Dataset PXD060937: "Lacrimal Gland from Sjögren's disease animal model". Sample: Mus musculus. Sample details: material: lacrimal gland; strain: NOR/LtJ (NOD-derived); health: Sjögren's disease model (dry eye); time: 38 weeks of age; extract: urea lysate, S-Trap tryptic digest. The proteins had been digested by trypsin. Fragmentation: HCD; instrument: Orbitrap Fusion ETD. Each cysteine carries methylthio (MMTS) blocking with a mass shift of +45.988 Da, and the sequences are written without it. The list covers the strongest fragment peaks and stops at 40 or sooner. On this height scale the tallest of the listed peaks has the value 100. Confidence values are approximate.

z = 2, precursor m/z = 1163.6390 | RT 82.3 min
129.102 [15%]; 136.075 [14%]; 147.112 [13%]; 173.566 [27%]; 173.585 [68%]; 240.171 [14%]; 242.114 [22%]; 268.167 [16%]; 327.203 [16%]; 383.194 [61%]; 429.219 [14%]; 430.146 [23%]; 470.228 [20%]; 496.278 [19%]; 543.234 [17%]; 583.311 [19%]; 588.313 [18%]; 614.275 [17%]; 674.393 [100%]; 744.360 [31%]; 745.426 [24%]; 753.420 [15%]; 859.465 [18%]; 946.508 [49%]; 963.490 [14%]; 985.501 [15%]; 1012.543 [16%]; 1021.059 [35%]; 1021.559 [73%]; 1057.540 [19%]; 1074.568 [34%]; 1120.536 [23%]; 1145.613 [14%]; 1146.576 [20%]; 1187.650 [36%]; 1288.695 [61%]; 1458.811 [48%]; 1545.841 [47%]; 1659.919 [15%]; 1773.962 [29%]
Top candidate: VVSPGIDLSGLTLQSNAPSMLVK, probability 0.99
Mods: none
Formula: C102H176N26O33S
Theoretical neutral mass: 2325.2614 Da
Bond coverage: 12 of 22
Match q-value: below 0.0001
Protein match: Mothers against decapentaplegic homolog 4 (Smad4, P97471)
Protein positions: 136-158
Species: Mus musculus
Neutral mass: 2325.263 Da
Residues whose order the peaks leave open: V1-S3, P4-I6, D7-L8, G10-L11, P18-V22
Peak assignments:
y1-H2O	129.102
y1	147.112
int SPG	242.114
b3-H2O	268.167
int PGID	383.194
int PSML	429.219
int PGIDL	496.278
int PGIDLS	583.311
y6	674.393
y7	745.426
y8	859.465
y9	946.508
y20-NH3 2+	1012.543
y20 2+	1021.059
y20 2+ 13C	1021.559
y10-NH3	1057.540
y10	1074.568
y11	1187.650
y12	1288.695
y14	1458.811
y15	1545.841
y17	1773.962